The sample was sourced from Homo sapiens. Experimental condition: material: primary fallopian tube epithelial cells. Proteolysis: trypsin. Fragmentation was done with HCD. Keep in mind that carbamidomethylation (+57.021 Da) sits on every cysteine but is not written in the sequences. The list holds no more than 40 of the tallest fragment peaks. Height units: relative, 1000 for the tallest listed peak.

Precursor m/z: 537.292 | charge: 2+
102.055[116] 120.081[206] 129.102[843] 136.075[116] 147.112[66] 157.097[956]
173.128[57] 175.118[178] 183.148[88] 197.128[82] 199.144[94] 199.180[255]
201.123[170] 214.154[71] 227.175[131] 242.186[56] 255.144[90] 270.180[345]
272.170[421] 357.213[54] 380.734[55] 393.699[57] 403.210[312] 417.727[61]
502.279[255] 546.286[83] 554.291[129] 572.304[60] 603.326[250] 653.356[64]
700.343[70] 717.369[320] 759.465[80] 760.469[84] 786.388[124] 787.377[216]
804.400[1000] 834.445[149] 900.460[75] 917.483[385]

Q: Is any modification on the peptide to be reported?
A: Yes. Modification entry: carbamylation on the N-terminus.

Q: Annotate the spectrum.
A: y1 +R = 175.12 | y2 +P = 272.17 | y3 +M = 403.21 | y4 +V = 502.28 | y5 +T = 603.33 | y6 +N = 717.37 | y7 +S = 804.40 | y8 +L = 917.48 | b1 +[Carbamyl]-L = 157.10 | b2 +L = 270.18 | b3 +S = 357.21 | b5 +NT = 572.30 | y2-NH3 = 255.14 | y6-NH3 = 700.34 | y7-H2O = 786.39 | y7-NH3 = 787.38 | y7-H2O 2+ = 393.70 | y8-NH3 = 900.46 | b5-H2O = 554.29 | b6-H2O = 653.36 | a1 = 129.10 | a2 = 242.19 | int LS-CO = 173.13 | int LS = 201.12

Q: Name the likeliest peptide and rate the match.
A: [Carbamyl]-LLSNTVMPR
Certainty: near certain, 99%

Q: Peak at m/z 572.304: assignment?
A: The ion b5 gives the peak at m/z 572.304; it corresponds to the first 5 residues (LLSNT), charge 1+.